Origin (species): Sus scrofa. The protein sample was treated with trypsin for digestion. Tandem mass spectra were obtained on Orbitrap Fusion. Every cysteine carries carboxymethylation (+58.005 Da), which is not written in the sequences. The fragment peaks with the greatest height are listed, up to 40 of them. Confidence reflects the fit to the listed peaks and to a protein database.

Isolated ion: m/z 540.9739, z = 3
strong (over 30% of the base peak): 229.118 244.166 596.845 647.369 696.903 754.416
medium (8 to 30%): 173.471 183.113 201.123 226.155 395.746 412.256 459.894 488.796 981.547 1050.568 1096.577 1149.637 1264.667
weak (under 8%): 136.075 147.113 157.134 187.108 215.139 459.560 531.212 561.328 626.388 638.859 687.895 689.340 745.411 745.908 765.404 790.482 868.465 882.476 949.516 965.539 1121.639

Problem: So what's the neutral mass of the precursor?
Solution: 1619.900 Da, from (m/z − 1.00728) × 3.

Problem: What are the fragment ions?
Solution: y1 at 147.11 | y2 at 244.17 | y4 at 412.26 | y6 at 626.39 | y9 at 965.54 | y10 at 1121.64 | y10^2+ at 561.33 | y11^2+ at 596.85 | y12^2+ at 647.37 | y13^2+ at 696.90 | y14^2+ at 754.42 | b2 at 229.12 | b10 at 1096.58 | y2-H2O at 226.16 | y12-NH3^2+ at 638.86 | y13-H2O^2+ at 687.90 | y14-H2O^2+ at 745.41 | y14-NH3^2+ at 745.91 | a2 at 201.12 | internal TL at 215.14

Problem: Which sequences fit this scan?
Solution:
* LDVTARPNQTLPAPK (99%)

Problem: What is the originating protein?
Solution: Myotilin (MYOT, A0A8D1LJR6), residues 576 to 590 (not unique: other genes encoding it, 6).